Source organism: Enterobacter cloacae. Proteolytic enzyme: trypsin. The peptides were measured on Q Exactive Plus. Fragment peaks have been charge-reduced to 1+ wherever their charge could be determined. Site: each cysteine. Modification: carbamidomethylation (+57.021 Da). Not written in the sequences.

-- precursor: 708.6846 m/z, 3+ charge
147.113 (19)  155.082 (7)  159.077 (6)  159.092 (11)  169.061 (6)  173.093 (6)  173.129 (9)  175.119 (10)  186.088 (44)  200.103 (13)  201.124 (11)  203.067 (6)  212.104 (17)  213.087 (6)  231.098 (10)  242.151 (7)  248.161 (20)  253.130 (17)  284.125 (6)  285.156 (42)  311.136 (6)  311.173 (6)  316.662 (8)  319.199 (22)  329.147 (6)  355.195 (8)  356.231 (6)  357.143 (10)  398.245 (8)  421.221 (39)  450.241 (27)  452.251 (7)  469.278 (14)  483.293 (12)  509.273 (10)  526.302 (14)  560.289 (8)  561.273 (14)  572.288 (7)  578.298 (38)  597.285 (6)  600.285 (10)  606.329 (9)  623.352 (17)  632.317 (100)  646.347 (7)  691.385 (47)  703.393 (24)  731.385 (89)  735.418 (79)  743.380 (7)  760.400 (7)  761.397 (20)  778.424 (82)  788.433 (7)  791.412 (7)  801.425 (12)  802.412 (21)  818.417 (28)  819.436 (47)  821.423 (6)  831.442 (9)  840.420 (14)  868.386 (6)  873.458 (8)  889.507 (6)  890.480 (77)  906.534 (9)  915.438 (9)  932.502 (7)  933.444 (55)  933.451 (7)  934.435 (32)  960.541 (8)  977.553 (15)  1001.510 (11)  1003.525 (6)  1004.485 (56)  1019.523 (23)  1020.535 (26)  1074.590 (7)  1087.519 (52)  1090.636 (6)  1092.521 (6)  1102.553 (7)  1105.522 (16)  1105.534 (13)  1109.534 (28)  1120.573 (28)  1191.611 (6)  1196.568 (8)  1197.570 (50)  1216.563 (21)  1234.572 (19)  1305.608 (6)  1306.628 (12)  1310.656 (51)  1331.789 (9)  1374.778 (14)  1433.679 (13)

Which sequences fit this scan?
RYTPNVSDATEAQIQMATK
Est. probability: 99%

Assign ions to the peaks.
147.113 y1+, 248.161 y2+, 319.199 y3+, 450.241 y4+, 578.298 y5+, 691.385 y6+, 819.436 y7+, 890.480 y8+, 1019.523 y9+, 1120.573 y10+, 1191.611 y11+, 1306.628 y12+, 421.221 b3+, 632.317 b5+, 316.662 b5++, 731.385 b6+, 818.417 b7+, 933.444 b8+, 1004.485 b9+, 1105.522 b10+, 1234.572 b11+, 1305.608 b12+, 1433.679 b13+, 560.289 y5-H2O+, 561.273 y5-NH3+, 801.425 y7-H2O+, 802.412 y7-NH3+, 873.458 y8-NH3+, 1001.510 y9-H2O+, 1102.553 y10-H2O+, 915.438 b8-H2O+, 1087.519 b10-H2O+, 1216.563 b11-H2O+, 703.393 a6+, 155.082 int AT-H2O, 173.093 int AT, 200.103 int AQ, 203.067 int SD, 212.104 int PN, 213.087 int TE-H2O, 231.098 int TE, 242.151 int QI, 311.136 int EAQ-H2O, 311.173 int PNV, 329.147 int EAQ, 1020.535 y9+ isotope

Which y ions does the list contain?
y1, y2, y3, y4, y5, y6, y7, y8, y9, y10, y11 and y12.